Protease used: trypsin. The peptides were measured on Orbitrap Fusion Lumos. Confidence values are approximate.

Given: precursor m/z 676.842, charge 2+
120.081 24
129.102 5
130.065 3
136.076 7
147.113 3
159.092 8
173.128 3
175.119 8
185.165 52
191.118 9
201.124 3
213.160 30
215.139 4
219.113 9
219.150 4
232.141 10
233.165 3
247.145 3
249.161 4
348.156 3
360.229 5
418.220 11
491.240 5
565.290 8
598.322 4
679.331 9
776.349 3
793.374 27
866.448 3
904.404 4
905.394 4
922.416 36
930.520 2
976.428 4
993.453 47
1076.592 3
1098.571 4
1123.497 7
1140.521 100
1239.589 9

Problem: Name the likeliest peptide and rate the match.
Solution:
#1 IVFAENNFWGR | 99%

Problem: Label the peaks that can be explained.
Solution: immonium F (120.08) | immonium W (159.09) | y(1) (175.12) | a(2) (185.17) | internal-FA-CO (191.12) | b(2) (213.16) | internal-FA (219.11) | internal-VF-CO (219.15) | y(2) (232.14) | internal-VF (247.15) | internal-FAE (348.16) | b(3) (360.23) | y(3) (418.22) | y(4) (565.29) | y(5) (679.33) | y(6)-NH3 (776.35) | y(6) (793.37) | y(7)-H2O (904.40) | y(7)-NH3 (905.39) | y(7) (922.42) | y(8)-NH3 (976.43) | y(8) (993.45) | y(9)-NH3 (1123.50) | y(9) (1140.52) | y(10) (1239.59)

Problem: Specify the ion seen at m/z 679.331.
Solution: Identity of m/z 679.331: y(5) - the last 5 residues (NFWGR), charge 1+.

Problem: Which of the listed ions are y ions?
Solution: y1, y2, y3, y4, y5, y6, y7, y8, y9 and y10.

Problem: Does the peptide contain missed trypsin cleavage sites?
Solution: The peptide contains none.

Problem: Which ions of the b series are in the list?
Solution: b2 and b3.